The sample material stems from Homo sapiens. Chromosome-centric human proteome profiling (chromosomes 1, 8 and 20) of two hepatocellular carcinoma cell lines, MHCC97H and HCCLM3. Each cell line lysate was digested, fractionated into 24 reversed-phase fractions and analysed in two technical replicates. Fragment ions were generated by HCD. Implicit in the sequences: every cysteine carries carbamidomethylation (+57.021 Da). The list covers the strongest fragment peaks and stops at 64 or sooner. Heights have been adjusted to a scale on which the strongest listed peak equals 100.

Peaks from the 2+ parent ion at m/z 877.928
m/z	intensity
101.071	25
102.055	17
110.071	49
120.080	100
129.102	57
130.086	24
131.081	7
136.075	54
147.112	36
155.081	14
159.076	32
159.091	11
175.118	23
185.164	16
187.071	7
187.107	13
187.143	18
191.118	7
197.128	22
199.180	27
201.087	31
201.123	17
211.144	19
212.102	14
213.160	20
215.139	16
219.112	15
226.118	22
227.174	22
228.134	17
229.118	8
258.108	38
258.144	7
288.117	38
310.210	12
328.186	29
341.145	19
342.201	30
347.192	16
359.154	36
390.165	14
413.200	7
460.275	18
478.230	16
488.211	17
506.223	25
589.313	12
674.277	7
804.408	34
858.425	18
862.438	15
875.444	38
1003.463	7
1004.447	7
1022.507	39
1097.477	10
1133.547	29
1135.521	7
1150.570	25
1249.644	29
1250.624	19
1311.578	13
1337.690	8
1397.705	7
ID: TGEAFVQFASQELAEK
Probability: 0.50
Could also be: TGEAFVQFASQEIAEK (0.50)
Leucine and isoleucine cannot be told apart here.
Identified fragments (best match): 147.112 is y1, 347.192 is y3, 460.275 is y4, 589.313 is y5, 804.408 is y7, 875.444 is y8, 1022.507 is y9, 1150.570 is y10, 1249.644 is y11, 159.076 is b2, 288.117 is b3, 359.154 is b4, 506.223 is b5, 129.102 is y1-H2O, 130.086 is y1-NH3, 258.144 is y2-H2O, 858.425 is y8-NH3, 1133.547 is y10-NH3, 341.145 is b4-H2O, 488.211 is b5-H2O, 131.081 is a2, 478.230 is a5, 187.071 is internal GE, 191.118 is internal AF-CO, 201.087 is internal EA, 219.112 is internal AF, 228.134 is internal VQ, 258.108 is internal QE, 101.071 is immonium Q, 102.055 is immonium E, 120.080 is immonium F